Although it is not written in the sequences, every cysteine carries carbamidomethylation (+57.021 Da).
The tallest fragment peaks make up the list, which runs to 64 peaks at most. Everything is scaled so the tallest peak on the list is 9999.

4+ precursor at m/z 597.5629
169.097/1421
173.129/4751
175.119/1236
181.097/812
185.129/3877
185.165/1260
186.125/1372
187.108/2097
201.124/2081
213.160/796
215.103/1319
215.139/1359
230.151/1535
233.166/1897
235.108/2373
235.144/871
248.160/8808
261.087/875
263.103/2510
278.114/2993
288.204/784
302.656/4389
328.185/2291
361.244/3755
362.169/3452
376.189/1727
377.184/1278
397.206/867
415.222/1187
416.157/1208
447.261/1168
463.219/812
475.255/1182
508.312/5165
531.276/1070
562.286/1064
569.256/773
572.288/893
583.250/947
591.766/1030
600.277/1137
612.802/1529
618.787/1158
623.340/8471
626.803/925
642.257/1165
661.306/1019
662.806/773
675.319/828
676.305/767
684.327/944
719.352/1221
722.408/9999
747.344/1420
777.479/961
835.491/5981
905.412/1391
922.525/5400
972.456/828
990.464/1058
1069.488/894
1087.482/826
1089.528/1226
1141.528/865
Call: AIYDHFKDVYNVSLVDFITK
Estimated confidence: very strong
Monoisotopic mass: 2386.2209 Da; Precursor error: +0.7 ppm; Cleavages seen: 14 of 19; Organism: Echinococcus multilocularis; Neutral mass: 2386.222 Da
Ions assigned: 169.097 (internal VS-H2O), 173.129 (internal SL-CO), 185.129 (b2+), 185.165 (internal LV-CO), 187.108 (internal VS), 201.124 (internal SL), 213.160 (internal LV), 215.103 (internal DV), 215.139 (internal IT), 230.151 (y2-H2O+), 235.108 (internal DF-CO), 248.160 (y2+), 263.103 (internal DF), 278.114 (internal YN), 328.185 (internal LVD), 361.244 (y3+), 362.169 (internal VDF), 376.189 (internal DFI), 377.184 (internal VYN), 416.157 (internal YDH), 463.219 (b4+), 475.255 (internal LVDF), 508.312 (y4+), 600.277 (b5+), 623.340 (y5+), 626.803 (b10++), 719.352 (a6+), 722.408 (y6+), 747.344 (b6+), 835.491 (y7+), 922.525 (y8+), 972.456 (b8-H2O+), 990.464 (b8+), 1089.528 (b9+)

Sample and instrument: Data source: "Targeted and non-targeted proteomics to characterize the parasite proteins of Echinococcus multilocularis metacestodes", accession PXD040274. Sample species: Echinococcus multilocularis. The study characterises the proteome of in vitro grown Echinococcus multilocularis metacestodes, comparing vesicle tissue, vesicle fluid and conditioned culture medium, plus vesicle fluid from infected mice, and uses targeted proteomics to follow uptake of HA-tagged antigen B subunits. Recorded for this sample: material: metacestode vesicle tissue; method: nanoLC C18, Q Exactive, data-dependent label-free. The sample was digested using trypsin. The technique used to fragment the peptides was HCD.